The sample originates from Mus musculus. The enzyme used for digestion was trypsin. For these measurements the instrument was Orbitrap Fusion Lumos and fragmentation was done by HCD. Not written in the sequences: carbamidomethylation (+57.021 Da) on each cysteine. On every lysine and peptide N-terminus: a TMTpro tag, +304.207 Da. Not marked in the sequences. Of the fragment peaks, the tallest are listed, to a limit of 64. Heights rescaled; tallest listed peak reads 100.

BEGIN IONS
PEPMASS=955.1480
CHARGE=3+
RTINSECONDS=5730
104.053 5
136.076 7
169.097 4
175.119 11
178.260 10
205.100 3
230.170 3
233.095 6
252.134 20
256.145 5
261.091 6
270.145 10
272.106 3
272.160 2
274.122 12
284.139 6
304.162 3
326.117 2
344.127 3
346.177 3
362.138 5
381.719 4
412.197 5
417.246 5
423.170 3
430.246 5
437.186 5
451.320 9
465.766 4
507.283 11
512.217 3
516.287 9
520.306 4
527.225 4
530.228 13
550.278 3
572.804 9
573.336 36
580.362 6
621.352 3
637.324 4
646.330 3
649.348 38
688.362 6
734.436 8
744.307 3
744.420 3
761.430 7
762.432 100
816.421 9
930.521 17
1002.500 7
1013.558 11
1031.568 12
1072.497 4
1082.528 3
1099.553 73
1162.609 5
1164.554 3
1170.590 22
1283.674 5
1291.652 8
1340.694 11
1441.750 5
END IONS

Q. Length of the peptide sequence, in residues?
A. The peptide has 23 residues.

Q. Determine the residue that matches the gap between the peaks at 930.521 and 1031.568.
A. The gap equals 101.047 and corresponds to threonine (T), which has a residue mass of 101.048.

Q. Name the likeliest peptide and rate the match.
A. SQELPATMEMTGLAPWQDGVLER - confident, 99%

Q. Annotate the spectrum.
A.
104.053: imm(M)
169.097: internal PA
175.119: y1+
205.100: internal TM-CO
233.095: internal TM
252.134: internal PAT-H2O
256.145: internal PW-CO
261.091: internal ME
270.145: internal PAT
272.160: internal TGL
284.139: internal PW
304.162: y2+
344.127: internal TME-H2O
362.138: internal TME
412.197: internal PWQ
417.246: y3+
520.306: b2+
527.225: internal PWQD
530.228: internal PATME
550.278: y9++
573.336: y5+
621.352: a3+
649.348: b3+
688.362: y6+
734.436: a4+
744.420: b4-H2O+
762.432: b4+
816.421: y7+
930.521: b6+
1002.500: y8+
1013.558: b7-H2O+
1031.568: b7+
1082.528: y9-NH3+
1099.553: y9+
1162.609: b8+
1170.590: y10+
1283.674: y11+
1291.652: b9+
1340.694: y12+
1441.750: y13+

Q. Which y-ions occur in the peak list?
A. y1, y2, y3, y5, y6, y7, y8, y9, y10, y11, y12 and y13.

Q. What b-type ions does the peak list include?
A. b2, b3, b4, b6, b7, b8 and b9.

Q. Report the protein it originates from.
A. F-box only protein 40 (Fbxo40, P62932), residues 276 to 298.